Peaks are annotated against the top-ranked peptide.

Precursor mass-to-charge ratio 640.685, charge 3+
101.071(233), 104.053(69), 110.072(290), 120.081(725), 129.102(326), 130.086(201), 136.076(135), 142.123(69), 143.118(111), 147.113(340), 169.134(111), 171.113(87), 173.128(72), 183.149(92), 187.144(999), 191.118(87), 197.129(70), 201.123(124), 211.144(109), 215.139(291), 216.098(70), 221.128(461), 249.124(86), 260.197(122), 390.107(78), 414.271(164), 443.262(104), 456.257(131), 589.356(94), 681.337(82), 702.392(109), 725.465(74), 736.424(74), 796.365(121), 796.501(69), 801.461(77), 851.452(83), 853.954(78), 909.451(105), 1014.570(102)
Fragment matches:
187.144 → a(2)
120.081 → F immonium
147.113 → y(1)
129.102 → y(1)-18
215.139 → b(2)
101.071 → Q immonium
130.086 → y(1)-17
260.197 → y(2)
796.365 → y(6)
143.118 → int AV-28
909.451 → y(7)
171.113 → int AV
681.337 → y(5)
390.107 → int DC[+57.0215]N
725.465 → b(7)
197.129 → b(2)-18
216.098 → int SQ
796.501 → b(8)
Candidate: TLLARAVASQLDC[+57.0215]NFLK
Confidence in the match: 0.99
Also possible: none
Elemental formula: C84H142N24O25S
Bond coverage: 8 of 16
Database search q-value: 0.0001
Taxon: Mus musculus
Order taken from the database: T1-L2, L3-V7, S9-Q10, C13-F15

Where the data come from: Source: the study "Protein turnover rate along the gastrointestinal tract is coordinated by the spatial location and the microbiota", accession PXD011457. The material is from Mus musculus. Sample conditions: fraction: SAX fraction pH 3. Proteolytic enzyme: trypsin. Fragmentation used: HCD.